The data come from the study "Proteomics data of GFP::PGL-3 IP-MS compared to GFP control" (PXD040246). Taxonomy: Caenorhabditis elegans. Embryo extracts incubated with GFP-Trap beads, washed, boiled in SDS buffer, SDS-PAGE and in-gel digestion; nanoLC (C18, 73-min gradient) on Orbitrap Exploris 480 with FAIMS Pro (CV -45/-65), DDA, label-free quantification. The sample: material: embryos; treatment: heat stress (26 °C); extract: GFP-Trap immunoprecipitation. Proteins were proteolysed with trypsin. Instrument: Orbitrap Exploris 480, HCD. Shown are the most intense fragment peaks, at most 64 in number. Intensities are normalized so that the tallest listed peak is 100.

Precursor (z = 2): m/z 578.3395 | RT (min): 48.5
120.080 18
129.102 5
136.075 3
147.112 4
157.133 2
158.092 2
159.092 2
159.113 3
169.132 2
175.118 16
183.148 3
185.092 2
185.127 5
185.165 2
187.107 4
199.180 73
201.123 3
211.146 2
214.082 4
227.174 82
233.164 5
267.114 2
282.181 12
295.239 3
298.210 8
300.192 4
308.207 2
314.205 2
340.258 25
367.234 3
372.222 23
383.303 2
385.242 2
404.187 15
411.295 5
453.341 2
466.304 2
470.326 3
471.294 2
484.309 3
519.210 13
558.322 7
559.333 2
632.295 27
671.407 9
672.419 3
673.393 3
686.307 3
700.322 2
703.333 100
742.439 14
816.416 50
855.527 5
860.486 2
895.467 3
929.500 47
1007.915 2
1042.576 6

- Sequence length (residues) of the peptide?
  10 amino acid residues.

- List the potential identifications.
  {"LLLIAIDNDR": 0.99}

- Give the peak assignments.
  157.133 -> int. IA-CO | 158.092 -> y1-NH3+ | 175.118 -> y1+ | 185.127 -> int. IA | 199.180 -> a2+ | 227.174 -> b2+ | 298.210 -> int. LIA | 340.258 -> b3+ | 404.187 -> y3+ | 411.295 -> int. LLIA | 453.341 -> b4+ | 519.210 -> y4+ | 632.295 -> y5+ | 686.307 -> y6-NH3+ | 703.333 -> y6+ | 816.416 -> y7+ | 929.500 -> y8+ | 1042.576 -> y9+

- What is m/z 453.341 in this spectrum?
  That's b4+ at m/z 453.341, in other words the first 4 residues (LLLI), charge 1+.

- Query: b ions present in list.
  b2, b3 and b4.